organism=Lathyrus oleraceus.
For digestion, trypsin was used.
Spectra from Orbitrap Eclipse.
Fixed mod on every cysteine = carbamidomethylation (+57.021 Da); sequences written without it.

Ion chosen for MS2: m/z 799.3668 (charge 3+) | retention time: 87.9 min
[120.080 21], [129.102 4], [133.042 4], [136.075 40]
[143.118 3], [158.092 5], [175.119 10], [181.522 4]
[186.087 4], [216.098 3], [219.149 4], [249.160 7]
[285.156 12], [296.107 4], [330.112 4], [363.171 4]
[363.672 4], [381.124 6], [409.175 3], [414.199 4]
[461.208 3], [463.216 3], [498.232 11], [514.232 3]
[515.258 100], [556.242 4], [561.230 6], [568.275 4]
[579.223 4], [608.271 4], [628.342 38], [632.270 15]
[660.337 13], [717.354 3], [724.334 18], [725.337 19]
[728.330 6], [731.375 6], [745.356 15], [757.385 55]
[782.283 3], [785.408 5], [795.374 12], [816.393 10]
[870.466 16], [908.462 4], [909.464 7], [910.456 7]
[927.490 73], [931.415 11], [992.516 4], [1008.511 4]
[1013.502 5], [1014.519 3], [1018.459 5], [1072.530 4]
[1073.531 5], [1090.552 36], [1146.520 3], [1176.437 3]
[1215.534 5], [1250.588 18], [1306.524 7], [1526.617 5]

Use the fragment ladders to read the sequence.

A precursor at m/z 799.3668 with charge 3+ means a neutral mass of 2395.079 Da.

y ions, from the C-terminus, starting at water plus a proton (19.018):
y1 175.119: +156.101 = R
y 515.258: +340.139 = a stretch that the mass alone does not identify
y 628.342: +113.084 = L/I
y 757.385: +129.043 = E
y 870.466: +113.081 = L/I
y 927.490: +57.024 = G
y 1090.552: +163.062 = Y
y 1250.588: +160.036 = C(+57.02)
End of the y ladder to MH+: 1145.50 = a stretch that the mass alone does not identify

Start at 1.007 (a proton) and follow the b series from the N-terminus:
b2 186.087: +185.080 = a gap consistent with A + N, or G + Q
b3 285.156: +99.069 = V
b4 414.199: +129.043 = E
b5 561.230: +147.031 = M(+15.99)
b6 632.270: +71.040 = A
b7 745.356: +113.086 = L/I
b8 816.393: +71.037 = A
b9 931.415: +115.022 = D
b10 1018.459: +87.044 = S
b11 1146.520: +128.061 = Q
b 1526.617: +380.097 = a stretch that the mass alone does not identify

Together the steps give <185.080>VEM(ox)ALADSQCYGLEL<340.139>R, with each open stretch written as its mass. Each L may be isoleucine.

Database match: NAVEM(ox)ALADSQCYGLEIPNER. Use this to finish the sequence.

- NA: calculated 185.080, observed 185.080
- PNE: calculated 340.138, observed 340.139
The peptide's calculated mass is 2395.078 Da.

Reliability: 0.99
Matched peaks:
ion	m/z
y1 +R	175.119
y4 +PNE	515.258
y5 +I	628.342
y6 +E	757.385
y7 +L	870.466
y8 +G	927.490
y9 +Y	1090.552
y10 +C	1250.588
b2 +NA	186.087
b3 +V	285.156
b4 +E	414.199
b5 +M(ox)	561.230
b6 +A	632.270
b7 +L	745.356
b8 +A	816.393
b9 +D	931.415
b10 +S	1018.459
b11 +Q	1146.520
b14 +CYG	1526.617
y4-NH3	498.232
y8-NH3	910.456
y9-H2O	1072.530
y9-NH3	1073.531
y12-H2O(2+)	724.334
b6-CH4SO	568.275
b7-NH3	728.330
a2	158.092
internal-SQ	216.098
internal-CYG	381.124
internal-EM(ox)AL	461.208
internal-YGLE	463.216
immonium C(cam)	133.042
immonium Y	136.075